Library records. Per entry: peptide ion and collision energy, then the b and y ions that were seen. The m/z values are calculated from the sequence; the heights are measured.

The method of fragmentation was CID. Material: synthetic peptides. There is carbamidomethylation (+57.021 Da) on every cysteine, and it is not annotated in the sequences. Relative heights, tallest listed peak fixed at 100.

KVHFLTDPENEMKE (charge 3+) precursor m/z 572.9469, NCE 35
183.118;1 [b3²⁺]
228.171;1 [b2]
256.653;1 [b4²⁺]
276.155;6 [y2]
313.195;8 [b5²⁺]
325.644;2 [y5²⁺]
363.719;8 [b6²⁺]
365.230;10 [b3]
390.166;2 [y6²⁺]
407.196;15 [y3]
421.232;63 [b7²⁺]
438.692;100 [y7²⁺]
469.758;10 [b8²⁺]
496.205;11 [y8²⁺]
512.298;8 [b4]
534.280;18 [b9²⁺]
536.238;8 [y4]
546.729;6 [y9²⁺]
591.301;5 [b10²⁺]
603.271;3 [y10²⁺]
625.382;9 [b5]
650.281;25 [y5]
655.822;26 [b11²⁺]
676.806;8 [y11²⁺]
721.343;28 [b12²⁺]
726.430;11 [b6]
745.335;6 [y12²⁺]
779.324;6 [y6]
785.390;29 [b13²⁺]
794.869;5 [y13²⁺]
841.457;47 [b7]
876.377;48 [y7]
938.509;1 [b8]
991.404;7 [y8]
1067.552;2 [b9]
1092.451;5 [y9]
1181.595;1 [b10]
1205.535;1 [y10]
1310.638;1 [b11]
1441.678;1 [b12]

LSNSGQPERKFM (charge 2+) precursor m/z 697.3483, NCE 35
201.123;1 [b2]
297.127;8 [y2]
315.166;1 [b3]
402.198;4 [b4]
404.213;1 [y6²⁺]
425.222;5 [y3]
459.220;4 [b5]
468.242;2 [y7²⁺]
485.241;1 [b9²⁺]
496.753;4 [y8²⁺]
540.269;11 [y9²⁺]
549.289;10 [b10²⁺]
581.323;28 [y4]
587.278;13 [b6]
597.290;36 [y10²⁺]
622.823;88 [b11²⁺]
640.806;24 [y11²⁺]
684.331;1 [b7]
710.365;3 [y5]
807.418;100 [y6]
813.374;7 [b8]
935.477;7 [y7]
969.475;10 [b9]
992.498;17 [y8]
1079.530;10 [y9]
1097.570;14 [b10]
1193.573;3 [y10]
1244.638;1 [b11]
1280.605;1 [y11]

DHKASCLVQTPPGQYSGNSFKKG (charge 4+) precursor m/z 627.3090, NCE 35
189.448;1 [y5³⁺]
191.098;1 [b3²⁺]
204.134;1 [y2]
233.767;1 [b6³⁺]
240.152;1 [y4²⁺]
253.093;7 [b2]
270.132;1 [b5²⁺]
271.462;1 [b7³⁺]
329.835;1 [y9³⁺]
332.229;3 [y3]
347.171;1 [b9³⁺]
350.148;1 [b6²⁺]
369.201;2 [y7²⁺]
381.188;2 [b3]
391.528;1 [y11³⁺]
406.690;14 [b7²⁺]
412.717;4 [y8²⁺]
413.205;2 [b11³⁺]
445.556;1 [b12³⁺]
452.225;4 [b4]
456.224;82 [b8²⁺]
456.230;82 [y13³⁺]
464.563;6 [b13³⁺]
479.298;3 [y4]
489.912;6 [y14³⁺]
494.248;5 [y9²⁺]
507.249;3 [b14³⁺]
532.599;8 [y15³⁺]
539.257;8 [b5]
558.278;3 [y10²⁺]
565.621;4 [y16³⁺]
566.330;3 [y5]
570.777;20 [b10²⁺]
586.788;1 [y11²⁺]
609.621;24 [b17³⁺]
619.303;9 [b11²⁺]
635.315;9 [y12²⁺]
680.373;4 [y6]
683.841;81 [y13²⁺]
685.670;5 [y19³⁺]
696.340;4 [b13²⁺]
699.288;3 [b6]
709.349;2 [y20³⁺]
725.669;2 [b20³⁺]
734.365;81 [y14²⁺]
737.394;6 [y7]
760.370;6 [b14²⁺]
768.367;2 [b21³⁺]
797.734;4 [y22³⁺]
798.394;100 [y15²⁺]
811.066;5 [b22³⁺]
812.372;13 [b7]
824.426;6 [y8]
841.901;2 [b15²⁺]
847.928;17 [y16²⁺]
885.417;3 [b16²⁺]
904.471;1 [y17²⁺]
911.440;10 [b8]
913.928;1 [b17²⁺]
984.486;1 [y18²⁺]
987.489;4 [y9]
1014.466;1 [b19²⁺]
1039.499;2 [b9]
1063.520;1 [y20²⁺]
1140.547;4 [b10]
1172.569;1 [y11]
1269.622;1 [y12]
1366.675;1 [y13]
1391.674;1 [b13]

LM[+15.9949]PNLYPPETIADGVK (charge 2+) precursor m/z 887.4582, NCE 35
261.127;1 [b2]
303.203;1 [y3]
358.180;1 [b3]
418.230;1 [y4]
465.251;1 [y9²⁺]
472.222;1 [b4]
489.267;1 [y5]
513.777;1 [y10²⁺]
585.307;7 [b5]
595.309;1 [y11²⁺]
602.351;1 [y6]
651.851;1 [y12²⁺]
703.398;2 [y7]
748.370;36 [b6]
757.398;100 [y14²⁺]
830.916;2 [y15²⁺]
832.441;1 [y8]
845.423;1 [b7]
929.494;1 [y9]
942.475;1 [b8]
1026.547;82 [y10]
1071.518;1 [b9]
1172.566;1 [b10]
1189.610;19 [y11]
1285.650;1 [b11]
1302.694;2 [y12]
1356.687;1 [b12]
1416.737;1 [y13]
1471.714;1 [b13]
1513.790;19 [y14]
1627.804;1 [b15]

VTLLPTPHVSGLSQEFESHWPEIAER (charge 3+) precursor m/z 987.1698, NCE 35
309.166;1 [y5²⁺]
314.207;1 [b3]
375.199;1 [y3]
427.292;2 [b4]
430.255;1 [b8²⁺]
488.283;1 [y4]
519.262;1 [y8²⁺]
523.306;1 [b10²⁺]
524.344;1 [b5]
608.358;1 [b12²⁺]
617.325;1 [y5]
625.392;1 [b6]
627.299;1 [y10²⁺]
714.378;10 [y6]
722.445;1 [b7]
765.355;1 [y12²⁺]
780.425;2 [b15²⁺]
829.384;1 [y13²⁺]
859.504;2 [b8]
872.900;2 [y14²⁺]
900.457;6 [y7]
918.481;1 [b17²⁺]
929.442;1 [y15²⁺]
957.953;2 [y16²⁺]
958.572;3 [b9]
1001.469;4 [y17²⁺]
1030.526;3 [b19²⁺]
1037.516;1 [y8]
1045.604;1 [b10]
1051.003;3 [y18²⁺]
1102.625;1 [b11]
1119.532;2 [y19²⁺]
1123.566;6 [b20²⁺]
1124.548;2 [y9]
1168.059;16 [y20²⁺]
1215.710;2 [b12]
1218.583;4 [y21²⁺]
1236.613;2 [b22²⁺]
1253.591;1 [y10]
1267.109;100 [y22²⁺]
1293.155;1 [b23²⁺]
1302.742;1 [b13]
1323.651;6 [y23²⁺]
1328.674;1 [b24²⁺]
1380.193;1 [y24²⁺]
1393.195;2 [b25²⁺]
1400.659;2 [y11]
1430.717;1 [y25²⁺]
1430.800;1 [b14]
1529.702;1 [y12]
1559.843;1 [b15]
1657.760;1 [y13]
1744.792;1 [y14]
1835.954;1 [b17]
1914.898;1 [y16]

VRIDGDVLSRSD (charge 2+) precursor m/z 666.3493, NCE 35
221.077;1 [y2]
256.177;7 [b2]
369.261;3 [b3]
377.178;2 [y3]
378.206;1 [b7²⁺]
396.198;1 [y7²⁺]
434.748;1 [b8²⁺]
464.210;8 [y4]
478.264;1 [b9²⁺]
482.223;1 [y9²⁺]
484.288;93 [b4]
538.765;1 [y10²⁺]
541.309;3 [b5]
556.315;36 [b10²⁺]
577.294;14 [y5]
599.831;35 [b11²⁺]
616.815;4 [y11²⁺]
656.336;65 [b6]
676.362;86 [y6]
755.405;15 [b7]
791.389;5 [y7]
848.411;100 [y8]
868.489;20 [b8]
955.521;7 [b9]
963.438;14 [y9]
1076.522;23 [y10]
1198.654;1 [b11]
1232.623;1 [y11]

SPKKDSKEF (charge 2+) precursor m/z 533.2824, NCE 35
166.086;4 [y1]
185.092;2 [b2]
295.129;8 [y2]
313.145;3 [y5²⁺]
313.187;3 [b3]
322.174;1 [b6²⁺]
377.193;3 [y6²⁺]
386.222;23 [b7²⁺]
423.224;6 [y3]
441.240;100 [y7²⁺]
441.282;100 [b4]
450.743;50 [b8²⁺]
489.766;18 [y8²⁺]
510.256;27 [y4]
556.309;16 [b5]
625.283;8 [y5]
643.341;1 [b6]
753.378;25 [y6]
771.436;21 [b7]
881.473;7 [y7]
900.479;1 [b8]